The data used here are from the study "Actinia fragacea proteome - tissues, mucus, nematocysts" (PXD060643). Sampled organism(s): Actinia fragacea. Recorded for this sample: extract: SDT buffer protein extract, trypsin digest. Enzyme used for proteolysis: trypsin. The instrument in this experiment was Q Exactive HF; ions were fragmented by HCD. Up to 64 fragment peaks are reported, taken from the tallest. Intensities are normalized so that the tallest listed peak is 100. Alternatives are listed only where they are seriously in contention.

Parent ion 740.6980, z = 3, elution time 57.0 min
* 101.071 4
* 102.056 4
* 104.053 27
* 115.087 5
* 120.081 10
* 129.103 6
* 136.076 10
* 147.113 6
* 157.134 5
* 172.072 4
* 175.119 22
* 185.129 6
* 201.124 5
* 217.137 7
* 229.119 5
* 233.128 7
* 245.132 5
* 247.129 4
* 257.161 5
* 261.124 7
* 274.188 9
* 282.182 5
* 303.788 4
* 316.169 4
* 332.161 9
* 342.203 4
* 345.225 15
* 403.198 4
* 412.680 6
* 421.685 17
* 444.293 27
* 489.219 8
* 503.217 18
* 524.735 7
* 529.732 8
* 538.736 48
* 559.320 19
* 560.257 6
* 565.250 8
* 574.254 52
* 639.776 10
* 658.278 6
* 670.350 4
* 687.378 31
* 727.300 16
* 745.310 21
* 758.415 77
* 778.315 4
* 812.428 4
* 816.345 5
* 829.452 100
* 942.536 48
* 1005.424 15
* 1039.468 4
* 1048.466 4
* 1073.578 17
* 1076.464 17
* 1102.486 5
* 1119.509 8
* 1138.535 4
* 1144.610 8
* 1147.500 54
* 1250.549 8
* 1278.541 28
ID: ADRDEASPYAAMLAAQDVAVR, 99%
Elemental formula: C93H150N28O33S
Theoretical neutral mass: 2219.0641 Da
Bonds covered: 15 of 20
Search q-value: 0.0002
Protein match: 40S ribosomal protein S14 (LOC116290846, A0A6P8HDQ6)
Protein positions: 65-85
Peak identities: 829.45 y_8, 758.42 y_7, 1147.50 b_11, 574.25 b_11(2+), 942.54 y_9, 538.74 b_10(2+), 687.38 y_6, 1278.54 b_12, 104.05 immonium M, 444.29 y_4, 175.12 y_1, 745.31 b_7, 559.32 y_5, 503.22 b_9(2+), 1073.58 y_10, 1076.46 b_10, 421.69 b_8(2+), 727.30 b_7-18, 1005.42 b_9, 345.23 y_3, 639.78 b_12(2+), 136.08 immonium Y, 274.19 y_2, 332.16 internal PYA, 1250.55 a_12, 529.73 b_10-18(2+), 1144.61 y_11, 1119.51 a_11, 565.25 b_11-18(2+), 233.13 internal PY-28, 217.14 internal ML-28, 261.12 internal PY, 412.68 b_8-18(2+), 658.28 b_6, 185.13 internal LA, 245.13 internal ML, 257.16 y_2-17, 157.13 internal LA-28, 316.17 internal AML, 670.35 y_6-17, 101.07 immonium Q, 102.06 immonium E, 812.43 y_8-17, 1048.47 a_10, 403.20 internal PYAA